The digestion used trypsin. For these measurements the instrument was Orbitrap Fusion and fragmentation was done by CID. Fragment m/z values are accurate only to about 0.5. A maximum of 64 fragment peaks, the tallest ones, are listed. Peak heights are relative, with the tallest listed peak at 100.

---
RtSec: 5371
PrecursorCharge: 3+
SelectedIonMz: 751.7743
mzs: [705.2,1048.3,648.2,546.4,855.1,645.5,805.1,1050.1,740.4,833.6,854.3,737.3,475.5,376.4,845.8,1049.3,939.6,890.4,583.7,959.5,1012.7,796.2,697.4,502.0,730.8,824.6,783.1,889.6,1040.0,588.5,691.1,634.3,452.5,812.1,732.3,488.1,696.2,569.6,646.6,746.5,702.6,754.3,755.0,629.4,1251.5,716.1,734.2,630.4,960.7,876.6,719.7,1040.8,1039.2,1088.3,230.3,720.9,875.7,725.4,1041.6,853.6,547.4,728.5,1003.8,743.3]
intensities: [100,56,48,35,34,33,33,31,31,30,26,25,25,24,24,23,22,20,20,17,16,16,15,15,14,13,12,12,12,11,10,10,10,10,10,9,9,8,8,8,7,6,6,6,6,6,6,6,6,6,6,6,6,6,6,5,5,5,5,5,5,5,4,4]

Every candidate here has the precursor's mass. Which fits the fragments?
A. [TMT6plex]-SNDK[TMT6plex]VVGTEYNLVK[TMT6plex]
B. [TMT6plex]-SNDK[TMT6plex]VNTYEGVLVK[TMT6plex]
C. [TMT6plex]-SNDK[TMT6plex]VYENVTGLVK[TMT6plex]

Answer: C

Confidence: 0.99
Explained peaks:
| m/z | ion |
|---|---|
| 376.4 | y1 |
| 452.5 | b4^2+ |
| 475.5 | y2 |
| 502.0 | b5^2+ |
| 546.4 | b3 |
| 547.4 | b3 isotope |
| 583.7 | b6^2+ |
| 588.5 | y3 |
| 645.5 | y4 |
| 646.6 | y4 isotope |
| 648.2 | b7^2+ |
| 696.2 | b8-H2O^2+ |
| 705.2 | b8^2+ |
| 728.5 | y5-H2O |
| 746.5 | y5 |
| 796.2 | b10-H2O^2+ |
| 805.1 | b10^2+ |
| 824.6 | b11-H2O^2+ |
| 833.6 | b11^2+ |
| 845.8 | y6 or y11-H2O^2+ |
| 875.7 | a4 |
| 890.4 | b12^2+ |
| 939.6 | b13^2+ |